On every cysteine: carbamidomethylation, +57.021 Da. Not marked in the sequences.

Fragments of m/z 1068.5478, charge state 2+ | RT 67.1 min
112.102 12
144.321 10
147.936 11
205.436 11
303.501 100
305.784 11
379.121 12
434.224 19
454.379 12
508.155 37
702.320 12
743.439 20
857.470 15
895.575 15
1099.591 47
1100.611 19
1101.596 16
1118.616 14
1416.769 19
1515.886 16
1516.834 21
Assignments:
* 434.224 = y4
* 857.470 = y8
* 1416.769 = y13
* 508.155 = b4
Rank 1: CAM[+15.9949]EIVDALFLNPLVGETK
Reliability: 0.90
Modifications: oxidation on M3 | Molecular formula: C94H154N22O30S2 | Matched intensity: 20% | Bonds covered: 4 of 18 | Source protein: Sulfate adenylyltransferase (sat, A0ABT6T9I5) | Protein positions: 210-228 | Neutral mass: 2135.081 Da

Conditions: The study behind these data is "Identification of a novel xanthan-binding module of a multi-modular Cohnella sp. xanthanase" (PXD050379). The analysed material came from Cohnella sp. Sample details: strain: 56 VKM B-36720; genome: JAZDQE000000000; material: culture supernatant (secretome); extract: in-gel tryptic digest. The sample was digested using trypsin. Mass spectrometer Q Exactive HF, fragmentation HCD.